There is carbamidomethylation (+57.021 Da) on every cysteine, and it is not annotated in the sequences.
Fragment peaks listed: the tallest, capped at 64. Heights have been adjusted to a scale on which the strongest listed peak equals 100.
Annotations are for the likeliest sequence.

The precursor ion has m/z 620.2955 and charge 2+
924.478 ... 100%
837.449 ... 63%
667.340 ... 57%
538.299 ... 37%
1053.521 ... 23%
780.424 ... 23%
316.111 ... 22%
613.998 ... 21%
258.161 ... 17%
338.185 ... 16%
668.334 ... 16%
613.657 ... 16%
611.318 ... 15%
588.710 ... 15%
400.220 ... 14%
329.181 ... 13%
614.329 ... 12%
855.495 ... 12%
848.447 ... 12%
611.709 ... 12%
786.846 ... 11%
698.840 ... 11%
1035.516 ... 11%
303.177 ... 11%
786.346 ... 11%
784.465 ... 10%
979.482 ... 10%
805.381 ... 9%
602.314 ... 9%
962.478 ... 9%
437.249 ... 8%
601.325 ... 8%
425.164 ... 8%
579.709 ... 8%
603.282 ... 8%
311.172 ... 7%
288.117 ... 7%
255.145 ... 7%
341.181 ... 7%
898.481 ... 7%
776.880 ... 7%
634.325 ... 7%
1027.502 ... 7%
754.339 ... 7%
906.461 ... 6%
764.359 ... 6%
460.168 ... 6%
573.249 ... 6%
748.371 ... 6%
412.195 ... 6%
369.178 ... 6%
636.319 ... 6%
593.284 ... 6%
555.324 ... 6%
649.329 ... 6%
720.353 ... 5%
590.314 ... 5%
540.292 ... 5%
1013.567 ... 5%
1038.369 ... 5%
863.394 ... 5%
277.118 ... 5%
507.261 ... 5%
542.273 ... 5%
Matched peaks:
y2+ +YR: 338.185
y3+ +V: 437.249
y4+ +T: 538.299
y5+ +E: 667.340
y6+ +L: 780.424
y7+ +G: 837.449
y8+ +S: 924.478
y9+ +E: 1053.521
b3+ +DAE: 316.111
b5+ +SG: 460.168
b6+ +L: 573.249
y5-H2O+: 649.329
y8-H2O+: 906.461
y9-H2O+: 1035.516
a3+: 288.117
Peptide: DAESGLETVYR
Confidence: 99%
Modified residues: none | Molecular formula: C52H82N14O21 | Calculated monoisotopic mass: 1238.5779 Da | Precursor mass error: -1.2 ppm | From protein: SWIM zinc finger domain protein (MXAN_0141, Q1DFZ9) | Residues: 551-561 | Neutral mass: 1238.576 Da | Residues the ladder does not order: D1-A2, Y10-R11

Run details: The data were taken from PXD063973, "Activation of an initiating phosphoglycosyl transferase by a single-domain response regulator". Sample source (organism): Myxococcus xanthus DK 1622. Sample conditions: strain: DK1622 background; material: cells. Digestion: trypsin. Instrument: Orbitrap Exploris 480; fragmentation: HCD.